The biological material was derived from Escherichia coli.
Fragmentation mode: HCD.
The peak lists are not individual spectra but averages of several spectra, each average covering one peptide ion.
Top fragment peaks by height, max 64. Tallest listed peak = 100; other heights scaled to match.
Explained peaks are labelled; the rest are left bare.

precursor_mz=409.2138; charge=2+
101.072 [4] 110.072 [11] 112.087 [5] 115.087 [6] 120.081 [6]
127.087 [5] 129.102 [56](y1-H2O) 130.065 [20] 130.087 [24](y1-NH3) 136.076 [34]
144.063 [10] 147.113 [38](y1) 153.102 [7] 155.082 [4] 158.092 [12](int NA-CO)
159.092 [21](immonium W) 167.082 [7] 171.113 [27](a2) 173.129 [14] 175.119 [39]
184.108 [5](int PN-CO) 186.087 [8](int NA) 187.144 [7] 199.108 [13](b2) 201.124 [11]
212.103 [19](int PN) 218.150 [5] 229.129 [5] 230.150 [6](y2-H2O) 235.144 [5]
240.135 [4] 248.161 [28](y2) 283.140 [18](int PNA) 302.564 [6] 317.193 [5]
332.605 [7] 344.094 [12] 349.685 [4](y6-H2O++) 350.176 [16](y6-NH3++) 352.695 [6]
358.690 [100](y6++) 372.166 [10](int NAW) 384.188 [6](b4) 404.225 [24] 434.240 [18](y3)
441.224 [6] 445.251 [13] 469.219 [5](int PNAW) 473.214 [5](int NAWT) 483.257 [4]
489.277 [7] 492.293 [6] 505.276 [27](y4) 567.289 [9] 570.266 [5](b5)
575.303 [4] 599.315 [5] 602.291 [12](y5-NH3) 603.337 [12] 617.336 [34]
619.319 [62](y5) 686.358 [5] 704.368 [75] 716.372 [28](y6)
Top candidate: TPNAWTK
Assignment confidence: confident, 99%
Elemental formula: C37H56N10O11; Monoisotopic mass: 816.4130 Da; Bond coverage: 6 of 6; Residues the ladder does not order: none